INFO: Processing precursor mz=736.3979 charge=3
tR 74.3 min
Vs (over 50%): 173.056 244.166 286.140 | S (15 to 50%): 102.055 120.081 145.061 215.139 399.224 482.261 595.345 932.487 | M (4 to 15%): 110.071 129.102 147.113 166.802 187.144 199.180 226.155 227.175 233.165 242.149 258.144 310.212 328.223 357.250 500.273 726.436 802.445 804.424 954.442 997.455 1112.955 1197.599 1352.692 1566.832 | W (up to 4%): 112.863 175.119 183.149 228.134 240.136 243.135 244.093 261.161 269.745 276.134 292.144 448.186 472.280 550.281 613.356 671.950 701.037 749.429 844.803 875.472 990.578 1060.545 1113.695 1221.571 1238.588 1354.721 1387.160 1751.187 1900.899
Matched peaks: y1+ +K (147.11) | y2+ +P (244.17) | y3+ +I (357.25) | y4+ +D (472.28) | y7+ +GFQ (804.42) | y8+ +A (875.47) | y9+ +G (932.49) | y10+ +Q (1060.55) | y11+ +H (1197.60) | b1+ +[Carbamyl]-E (173.06) | b2+ +I (286.14) | b3+ +L (399.22) | b4+ +T (500.27) | b5+ +L (613.36) | b6+ +L (726.44) | y1-H2O+ (129.10) | y2-H2O+ (226.16) | b4-H2O+ (482.26) | b5-H2O+ (595.35) | a1+ (145.06) | a2+ (258.14) | LT-CO internal (187.14) | IL-CO internal (199.18) | LT internal (215.14) | IL internal (227.18) | LQ internal (242.15) | QD internal (244.09) | FQ internal (276.13) | ILT-H2O internal (310.21) | ILT internal (328.22) | GFQD internal (448.19) | Imm-E (102.06) | Imm-H (110.07) | Imm-F (120.08)
Sequences that fit:
* [Carbamyl]-EILTLLQGVHQGAGFQDIPK	99%
Mods: carbamylation on the N-terminus
Monoisotopic mass: 2206.1746 Da
Mass error: -1.2 ppm
Share of listed intensity explained: 84%
Source protein: Translin (TSN, Q15631)
Residues: 37-56
Protein's organism: Homo sapiens

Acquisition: The sample under study is from Homo sapiens. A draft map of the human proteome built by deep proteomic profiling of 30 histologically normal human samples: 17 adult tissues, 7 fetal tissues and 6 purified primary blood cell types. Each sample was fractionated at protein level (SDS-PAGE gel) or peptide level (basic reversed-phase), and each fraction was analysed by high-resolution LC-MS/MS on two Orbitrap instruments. Experimental condition: clinical group: histologically normal; time: adult; material: monocytes; extract: basic reversed-phase peptide fractionation; method: basic reversed-phase fractionation, LTQ Orbitrap Velos; fraction: 02. Enzyme used for proteolysis: trypsin. Fragmentation: HCD.